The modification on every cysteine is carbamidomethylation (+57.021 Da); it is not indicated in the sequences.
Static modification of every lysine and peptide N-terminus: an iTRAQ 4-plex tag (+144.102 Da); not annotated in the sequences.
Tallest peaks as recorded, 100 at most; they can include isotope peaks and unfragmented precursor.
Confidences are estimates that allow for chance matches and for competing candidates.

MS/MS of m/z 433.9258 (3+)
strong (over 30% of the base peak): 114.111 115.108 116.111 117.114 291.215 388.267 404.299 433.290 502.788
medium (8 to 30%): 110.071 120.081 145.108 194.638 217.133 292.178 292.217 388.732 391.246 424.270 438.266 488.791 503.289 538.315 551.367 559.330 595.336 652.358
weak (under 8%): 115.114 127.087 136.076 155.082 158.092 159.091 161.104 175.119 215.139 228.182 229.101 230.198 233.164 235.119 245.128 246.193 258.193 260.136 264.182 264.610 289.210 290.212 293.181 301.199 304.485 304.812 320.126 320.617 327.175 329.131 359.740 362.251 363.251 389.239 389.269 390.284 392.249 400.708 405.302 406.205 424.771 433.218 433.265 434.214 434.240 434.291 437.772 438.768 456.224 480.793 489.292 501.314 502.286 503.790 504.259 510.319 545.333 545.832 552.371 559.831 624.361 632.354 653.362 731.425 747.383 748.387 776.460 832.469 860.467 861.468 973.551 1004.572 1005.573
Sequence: FVFGGPFLK (99%)
Formula: C61[13C]6H98N12[15N]2O12
Monoisotopic mass: 1298.7631 Da
Precursor mass error: -5.8 ppm
Share of listed intensity explained: 55%
Protein match: Carboxylesterase 5A (Ces5a, Q6AW46)
Location: 460-468
Protein's organism: Mus musculus
Precursor neutral mass: 1298.756 Da
Residues whose order the peaks leave open: none
Fragment annotation: 291.215: y1, 116.111: reporter ion, 117.114: reporter ion, 114.111: reporter ion, 115.108: reporter ion, 404.299: y2, 292.178: b1, 120.081: imm. F, 145.108: cleaved tag, 652.358: b5, 551.367: y3, 391.246: b2, 595.336: b4, 217.133: internal-PF-CO, 538.315: b3, 292.217: y1 isotope, 653.362: b5 isotope, 510.319: a3, 264.182: a1, 405.302: y2 isotope, 155.082: internal-GP, 552.371: y3 isotope, 127.087: internal-GP-CO, 392.249: b2 isotope, 115.114: reporter ion, 624.361: a5, 245.128: internal-PF, 293.181: b1 isotope

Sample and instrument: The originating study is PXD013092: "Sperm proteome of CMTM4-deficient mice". The sample originates from Mus musculus. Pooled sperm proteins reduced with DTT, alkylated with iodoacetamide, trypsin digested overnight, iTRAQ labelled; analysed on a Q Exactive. Sample details: material: sperm; itraq mix: Cmtm4 knockout and wild type. Peptides were produced with trypsin as the protease. Instrument = Q Exactive.